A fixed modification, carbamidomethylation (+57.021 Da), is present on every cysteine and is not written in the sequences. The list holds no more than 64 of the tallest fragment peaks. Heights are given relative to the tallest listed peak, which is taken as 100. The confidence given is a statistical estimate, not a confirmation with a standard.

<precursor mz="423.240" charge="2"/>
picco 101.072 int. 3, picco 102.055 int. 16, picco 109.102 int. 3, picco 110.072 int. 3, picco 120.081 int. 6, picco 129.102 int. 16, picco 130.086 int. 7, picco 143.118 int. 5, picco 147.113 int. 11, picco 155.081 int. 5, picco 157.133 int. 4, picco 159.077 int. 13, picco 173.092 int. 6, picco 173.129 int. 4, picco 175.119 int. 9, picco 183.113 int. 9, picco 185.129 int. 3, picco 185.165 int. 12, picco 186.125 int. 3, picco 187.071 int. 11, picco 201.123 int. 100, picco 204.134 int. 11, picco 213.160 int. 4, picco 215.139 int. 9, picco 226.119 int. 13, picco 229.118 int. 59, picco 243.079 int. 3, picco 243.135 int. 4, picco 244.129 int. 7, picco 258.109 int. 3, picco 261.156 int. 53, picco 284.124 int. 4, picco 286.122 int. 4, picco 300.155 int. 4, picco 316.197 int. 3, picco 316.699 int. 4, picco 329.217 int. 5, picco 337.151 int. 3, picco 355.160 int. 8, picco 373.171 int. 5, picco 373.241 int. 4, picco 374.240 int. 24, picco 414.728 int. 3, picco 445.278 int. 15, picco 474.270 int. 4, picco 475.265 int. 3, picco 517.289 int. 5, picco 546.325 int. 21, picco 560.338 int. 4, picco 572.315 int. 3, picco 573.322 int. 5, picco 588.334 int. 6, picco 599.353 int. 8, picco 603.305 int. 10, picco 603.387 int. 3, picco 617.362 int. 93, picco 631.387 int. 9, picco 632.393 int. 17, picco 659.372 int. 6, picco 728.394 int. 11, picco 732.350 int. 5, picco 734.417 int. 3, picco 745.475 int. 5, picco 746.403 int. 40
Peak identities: y1 +K 147.113; y2 +G 204.134; y3 +G 261.156; y4 +I 374.240; y5 +A 445.278; y6 +T 546.325; y7 +A 617.362; y8 +E 746.403; b2 +VE 229.118; b3 +A 300.155; y1-H2O 129.102; y1-NH3 130.086; y2-H2O 186.125; y3-NH3 244.129; y7-H2O 599.353; y8-H2O 728.394; a2 201.123; precursor-NH3^2 414.728; internal AT-H2O 155.081; internal AI-CO 157.133; internal AT 173.092; internal AI 185.129; internal EATA 373.171; immonium E 102.055
Peptide matches:
1. VEATAIGGK, 0.99
Formula: C36H64N10O13
Calculated mass: 844.4654 Da
Share of listed intensity explained: 69%
Cleavages seen: 8 of 8
Protein: ATP synthase gamma chain (atpG, Q2STE8)
Observed mass: 844.465 Da

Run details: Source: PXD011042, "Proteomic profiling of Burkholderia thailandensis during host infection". Species listed for the study: Homo sapiens and Burkholderia thailandensis. Sample conditions: extract: total lysate (input); fraction: gel band 9. The peptides come from proteins digested with trypsin. The mass spectrometer used for acquisition was Q Exactive.